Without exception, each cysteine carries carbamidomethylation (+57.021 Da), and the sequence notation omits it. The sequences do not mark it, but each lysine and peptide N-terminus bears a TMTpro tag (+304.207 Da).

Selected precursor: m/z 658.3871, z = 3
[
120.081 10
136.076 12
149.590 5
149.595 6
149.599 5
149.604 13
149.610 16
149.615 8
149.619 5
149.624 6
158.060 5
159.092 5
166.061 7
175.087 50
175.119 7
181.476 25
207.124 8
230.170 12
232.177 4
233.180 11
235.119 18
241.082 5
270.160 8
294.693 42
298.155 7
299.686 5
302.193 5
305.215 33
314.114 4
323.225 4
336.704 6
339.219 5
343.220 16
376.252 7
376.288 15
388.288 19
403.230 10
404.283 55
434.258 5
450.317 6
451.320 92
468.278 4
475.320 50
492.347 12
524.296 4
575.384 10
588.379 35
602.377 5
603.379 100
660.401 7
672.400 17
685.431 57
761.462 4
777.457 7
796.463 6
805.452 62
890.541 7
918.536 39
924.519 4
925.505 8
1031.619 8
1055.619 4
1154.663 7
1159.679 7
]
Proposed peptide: VAQW[Oxidation]LIQEPHK [90%]
Modified residues: oxidation on W4; Precursor error: +0.2 ppm; Share of listed intensity explained: 65%; Backbone bonds with an ion: 10 of 10; Source protein: Adenosine kinase (Adk, P55264); Protein positions: 88-98; Species: Mus musculus; Measured neutral mass: 1972.139 Da; Stretches of unproven order: none
Interpreted peaks:
- 159.092: W immonium
- 207.124: internal-PH-CO
- 235.119: internal-PH
- 294.693: y2++
- 305.215: cleaved tag
- 343.220: y3++
- 376.288: a1
- 404.283: b1
- 451.320: y1
- 475.320: b2
- 575.384: a3
- 588.379: y2
- 603.379: b3
- 685.431: y3
- 777.457: a4
- 796.463: y4-H2O
- 805.452: b4
- 890.541: a5
- 918.536: b5
- 924.519: y5-H2O
- 925.505: y5-NH3
- 1031.619: b6
- 1055.619: y6
- 1159.679: b7

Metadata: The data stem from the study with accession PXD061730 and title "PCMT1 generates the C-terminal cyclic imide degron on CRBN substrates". Organisms in this study: Homo sapiens and Mus musculus. Sample conditions: run type: fraction series; material: hippocampus; tmt channels: wild type and Crbn knockout mice (4 each); fraction: 7. The peptides come from proteins digested with trypsin. The instrument in this experiment was Orbitrap Eclipse; ions were fragmented by HCD.